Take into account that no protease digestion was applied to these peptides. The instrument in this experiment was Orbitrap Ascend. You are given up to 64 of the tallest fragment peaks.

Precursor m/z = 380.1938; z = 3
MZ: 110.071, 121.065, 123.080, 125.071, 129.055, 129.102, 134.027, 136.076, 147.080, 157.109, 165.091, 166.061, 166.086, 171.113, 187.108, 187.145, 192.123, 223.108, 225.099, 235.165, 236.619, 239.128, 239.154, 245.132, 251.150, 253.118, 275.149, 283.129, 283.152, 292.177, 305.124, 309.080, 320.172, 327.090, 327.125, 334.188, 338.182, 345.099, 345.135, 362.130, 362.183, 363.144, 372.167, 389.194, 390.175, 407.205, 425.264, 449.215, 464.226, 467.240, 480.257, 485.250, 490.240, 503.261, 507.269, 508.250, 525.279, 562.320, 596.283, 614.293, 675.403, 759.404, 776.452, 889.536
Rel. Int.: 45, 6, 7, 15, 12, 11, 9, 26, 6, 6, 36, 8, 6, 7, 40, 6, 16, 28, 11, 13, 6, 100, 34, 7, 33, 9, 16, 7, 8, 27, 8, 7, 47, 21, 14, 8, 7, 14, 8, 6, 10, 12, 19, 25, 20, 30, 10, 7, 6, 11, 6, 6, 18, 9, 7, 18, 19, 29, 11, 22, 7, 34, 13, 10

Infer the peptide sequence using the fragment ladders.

The precursor at m/z 380.1938, charge 3+, has a neutral mass of 1137.560 Da.

Series: y; read from: C-terminus; start: water plus a proton (19.018):
y1 166.086: +147.068 = F
y2 253.118: +87.032 = S
y3 390.175: +137.057 = H
y4 503.261: +113.086 = L/I
Last y ion to whole peptide (MH+): 635.31 = a stretch that the mass alone does not identify

b series read N-terminus first; origin at a proton (1.007):
b2 320.172: +319.165 = possibly R + Y
b3 407.205: +87.033 = S
b4 508.250: +101.045 = T

Between the cleavages of b 508.250 and y 503.261, by the precursor mass: 128.06 = Q

Partial sequence: <gap 319.165>STQLHSF. L is written for L/I.

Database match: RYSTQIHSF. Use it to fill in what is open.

RY accounts for the 319.165 gap (calc. 319.164).
Total: 1137.557 Da calculated, 1137.560 Da from the precursor.

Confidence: 0.99
Matched peaks: 166.09 is y1, 253.12 is y2, 390.18 is y3, 503.26 is y4, 320.17 is b2, 407.21 is b3, 508.25 is b4, 372.17 is y3-H2O, 485.25 is y4-H2O, 614.29 is y5-NH3, 389.19 is b3-H2O, 490.24 is b4-H2O, 292.18 is a2, 480.26 is a4, 338.18 is int(IHS), 110.07 is immonium H, 136.08 is immonium Y
Likely interfering peptide: SYLTIHHRI (3+, m/z 380.55): 425.26 is y3, 562.32 is y4, 675.40 is y5, 776.45 is y6, 889.54 is y7